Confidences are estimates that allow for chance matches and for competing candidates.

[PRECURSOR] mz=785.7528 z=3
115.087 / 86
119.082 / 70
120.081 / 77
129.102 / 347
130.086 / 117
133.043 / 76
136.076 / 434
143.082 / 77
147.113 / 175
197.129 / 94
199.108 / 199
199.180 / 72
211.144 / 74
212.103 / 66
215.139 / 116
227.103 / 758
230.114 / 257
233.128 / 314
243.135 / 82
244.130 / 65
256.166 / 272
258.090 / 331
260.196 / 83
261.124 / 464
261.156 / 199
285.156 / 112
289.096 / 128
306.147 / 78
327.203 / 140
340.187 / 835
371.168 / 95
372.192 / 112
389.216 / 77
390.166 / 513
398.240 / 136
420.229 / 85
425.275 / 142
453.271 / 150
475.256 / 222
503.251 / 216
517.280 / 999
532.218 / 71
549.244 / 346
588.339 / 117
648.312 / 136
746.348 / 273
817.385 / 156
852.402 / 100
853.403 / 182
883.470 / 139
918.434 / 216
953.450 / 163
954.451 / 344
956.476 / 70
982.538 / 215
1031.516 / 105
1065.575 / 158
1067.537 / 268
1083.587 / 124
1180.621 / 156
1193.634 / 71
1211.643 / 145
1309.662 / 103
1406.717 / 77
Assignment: AAIAAKPEMVTQILTAGGDPC[Carbamidomethyl]IK [99%]
Mods: carbamidomethylation on C21 | Elemental formula: C102H175N27O32S2 | Error: +1.2 ppm | Share of listed intensity explained: 36% | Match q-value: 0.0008 | Order taken from the database: K6-M9, G17-D19
Assigned peaks: 115.087 a2, 129.102 y1-H2O, 130.086 y1-NH3, 133.043 imm(C(cam)), 143.082 b2, 147.113 y1, 212.103 internal-TAG-H2O, 230.114 internal-TAG, 256.166 b3, 260.196 y2, 327.203 b4, 398.240 b5, 420.229 y3, 517.280 y4, 746.348 y7, 817.385 y8, 883.470 b9, 918.434 y9, 982.538 b10, 1031.516 y10, 1065.575 b11-H2O, 1083.587 b11, 1193.634 b12-H2O, 1211.643 b12

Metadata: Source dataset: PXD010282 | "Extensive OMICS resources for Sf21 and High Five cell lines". Species listed for the study: Spodoptera frugiperda and Trichoplusia ni. Experimental condition: strain: Sf21; material: cells; extract: tryptic peptides, high pH reversed-phase prefractionated; method: MaxQuant Andromeda peak list, HCD FTMS. Digestion of the proteins employed trypsin. Fragments with a clear isotope pattern were recalculated as singly charged ions.